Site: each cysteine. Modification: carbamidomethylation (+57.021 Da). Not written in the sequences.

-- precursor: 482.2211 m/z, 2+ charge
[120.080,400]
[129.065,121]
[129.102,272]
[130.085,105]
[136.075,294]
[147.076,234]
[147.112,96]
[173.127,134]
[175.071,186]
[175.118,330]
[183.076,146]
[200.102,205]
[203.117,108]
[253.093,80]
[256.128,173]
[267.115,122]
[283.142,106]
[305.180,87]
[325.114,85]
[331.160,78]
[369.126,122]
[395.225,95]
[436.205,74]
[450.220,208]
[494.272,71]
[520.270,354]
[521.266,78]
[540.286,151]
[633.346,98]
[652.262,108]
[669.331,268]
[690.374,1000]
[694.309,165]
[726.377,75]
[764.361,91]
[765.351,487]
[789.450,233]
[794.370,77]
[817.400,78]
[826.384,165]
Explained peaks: y(1) (175.118) | y(4) (540.286) | y(5) (669.331) | b(5) (652.262) | a(2) (267.115) | prec-CH4SO 2+ (450.220) | Imm-F (120.080)
Shortlist:
1) M[Oxidation]FEEVHR (confidence 98%)
Molecular formula: C41H62N12O13S | Calculated monoisotopic mass: 962.4280 Da | Error: -0.4 ppm | Explained intensity: 22% | Bond coverage: 4 of 6 | Source protein: Methyltransferase domain-containing protein (metl-13, Q17539) | Location: 140-146 | Species: Caenorhabditis elegans | Observed mass: 962.428 Da

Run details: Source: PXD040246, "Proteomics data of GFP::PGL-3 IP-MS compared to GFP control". The sample was obtained from Caenorhabditis elegans. Sample details: material: embryos; treatment: heat stress (26 °C); extract: GFP-Trap immunoprecipitation. Protease used: trypsin. Peptides were fragmented with HCD and the spectra were recorded on Orbitrap Exploris 480.